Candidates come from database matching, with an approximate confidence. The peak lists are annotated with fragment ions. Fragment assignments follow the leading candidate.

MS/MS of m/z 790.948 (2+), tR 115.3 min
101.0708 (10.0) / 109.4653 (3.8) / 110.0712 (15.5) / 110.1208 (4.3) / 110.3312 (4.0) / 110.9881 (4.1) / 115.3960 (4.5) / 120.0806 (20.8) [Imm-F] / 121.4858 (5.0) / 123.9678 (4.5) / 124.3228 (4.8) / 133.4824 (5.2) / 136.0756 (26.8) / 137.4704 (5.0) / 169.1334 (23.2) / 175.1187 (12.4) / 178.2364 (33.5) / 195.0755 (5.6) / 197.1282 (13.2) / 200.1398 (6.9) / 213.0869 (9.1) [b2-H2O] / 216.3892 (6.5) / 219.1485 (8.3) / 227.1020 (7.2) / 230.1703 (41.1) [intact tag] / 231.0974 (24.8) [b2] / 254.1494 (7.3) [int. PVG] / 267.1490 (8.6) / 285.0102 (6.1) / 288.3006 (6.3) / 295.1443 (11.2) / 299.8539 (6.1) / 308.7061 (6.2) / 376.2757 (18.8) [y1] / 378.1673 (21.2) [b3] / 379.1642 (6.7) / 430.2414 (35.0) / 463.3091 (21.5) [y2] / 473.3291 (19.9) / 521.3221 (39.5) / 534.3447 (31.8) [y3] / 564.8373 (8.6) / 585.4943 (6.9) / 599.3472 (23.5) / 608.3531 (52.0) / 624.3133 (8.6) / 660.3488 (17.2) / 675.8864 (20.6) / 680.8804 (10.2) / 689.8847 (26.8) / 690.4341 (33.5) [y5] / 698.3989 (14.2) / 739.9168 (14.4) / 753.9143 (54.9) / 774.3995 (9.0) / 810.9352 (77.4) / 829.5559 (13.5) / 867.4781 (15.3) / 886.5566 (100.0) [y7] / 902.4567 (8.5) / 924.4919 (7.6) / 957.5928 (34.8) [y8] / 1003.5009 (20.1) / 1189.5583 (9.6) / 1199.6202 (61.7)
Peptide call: TEFFVAPVGVASK(tmt)
Match probability: 0.99
Theoretical neutral mass: 1579.8813 Da; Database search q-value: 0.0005; Protein: Ladinin-1 (LAD1, A0ABI7W7U8); Location: 426-438; Measured neutral mass: 1579.881 Da; Order not shown by the fragments: T1-E2, F4-V5, P7-V8, G9-V10

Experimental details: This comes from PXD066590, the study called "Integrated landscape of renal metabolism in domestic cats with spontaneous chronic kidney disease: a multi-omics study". The sample is from Felis catus. Conditions of this sample: material: kidney medulla. The enzyme used for digestion was trypsin. Instrument used: Orbitrap Fusion Lumos.